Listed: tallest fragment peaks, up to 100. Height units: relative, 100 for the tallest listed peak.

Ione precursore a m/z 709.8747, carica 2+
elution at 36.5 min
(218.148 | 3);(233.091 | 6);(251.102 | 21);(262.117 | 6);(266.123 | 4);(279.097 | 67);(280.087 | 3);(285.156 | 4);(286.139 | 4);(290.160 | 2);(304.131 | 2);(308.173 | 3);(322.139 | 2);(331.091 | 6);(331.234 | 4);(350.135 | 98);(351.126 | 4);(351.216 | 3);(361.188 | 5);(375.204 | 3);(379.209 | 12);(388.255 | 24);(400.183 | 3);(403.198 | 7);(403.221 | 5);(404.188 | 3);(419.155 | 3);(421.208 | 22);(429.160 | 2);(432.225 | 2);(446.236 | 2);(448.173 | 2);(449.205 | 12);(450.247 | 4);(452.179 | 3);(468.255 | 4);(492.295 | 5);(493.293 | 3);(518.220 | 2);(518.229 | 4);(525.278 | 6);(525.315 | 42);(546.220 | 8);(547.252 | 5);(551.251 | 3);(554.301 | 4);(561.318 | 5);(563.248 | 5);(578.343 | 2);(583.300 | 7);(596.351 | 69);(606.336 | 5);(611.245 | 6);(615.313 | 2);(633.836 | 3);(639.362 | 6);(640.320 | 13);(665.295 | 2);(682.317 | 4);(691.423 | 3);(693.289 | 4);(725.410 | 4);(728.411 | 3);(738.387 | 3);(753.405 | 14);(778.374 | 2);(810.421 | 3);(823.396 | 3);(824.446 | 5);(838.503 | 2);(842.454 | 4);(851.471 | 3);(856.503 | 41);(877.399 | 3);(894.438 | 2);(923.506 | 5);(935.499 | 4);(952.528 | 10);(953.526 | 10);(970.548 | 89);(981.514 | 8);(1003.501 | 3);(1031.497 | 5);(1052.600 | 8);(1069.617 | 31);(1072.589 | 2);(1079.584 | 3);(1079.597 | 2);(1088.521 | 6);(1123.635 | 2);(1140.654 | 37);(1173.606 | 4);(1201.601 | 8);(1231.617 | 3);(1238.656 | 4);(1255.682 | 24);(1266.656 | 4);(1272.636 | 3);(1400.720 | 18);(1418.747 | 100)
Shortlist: {"YDAVNFIAHGIAK": 0.99}
Modifications: none; Formula: C66H99N17O18; Precursor error: -0.4 ppm; Explained intensity: 76%; Backbone bonds with an ion: 11 of 12; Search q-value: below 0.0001; Protein: ATP-dependent clp protease ATP-binding subunit ClpA (clpA, A0A0H3C9D6); Location: 133-145; Protein's organism: Caulobacter vibrioides; Precursor neutral mass: 1417.735 Da; Order taken from the database: F6-I7
Peak identities: 1418.747 (precursor), 350.135 (b3), 970.548 (y9), 596.351 (y6), 279.097 (b2), 525.315 (y5), 856.503 (y8), 1140.654 (y11), 1069.617 (y10), 1255.682 (y12), 388.255 (y4), 421.208 (a4), 251.102 (a2), 379.209 (int. IAHG), 449.205 (b4), 953.526 (y9-NH3), 546.220 (b5-NH3), 1052.600 (y10-NH3), 1201.601 (b11), 1088.521 (b10), 262.117 (int. NF), 563.248 (b5), 1031.497 (b9), 361.188 (int. VNF), 285.156 (int. AVN), 693.289 (b6-NH3), 1238.656 (y12-NH3), 266.123 (int. AHG), 331.234 (y3), 286.139 (int. DAV), 1173.606 (a11), 218.148 (y2), 823.396 (b7), 375.204 (int. NFI), 1272.636 (b12), 308.173 (int. HGI), 400.183 (int. DAVN), 1003.501 (a9), 322.139 (a3), 894.438 (b8), 1123.635 (y11-NH3), 432.225 (int. AVNF)

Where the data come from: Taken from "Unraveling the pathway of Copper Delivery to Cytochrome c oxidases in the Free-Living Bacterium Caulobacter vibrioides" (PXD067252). This one is from Caulobacter vibrioides NA1000. Sample details: strain: NA1000; material: whole cells. The protease used was trypsin. The experiment used timsTOF Pro as its mass spectrometer.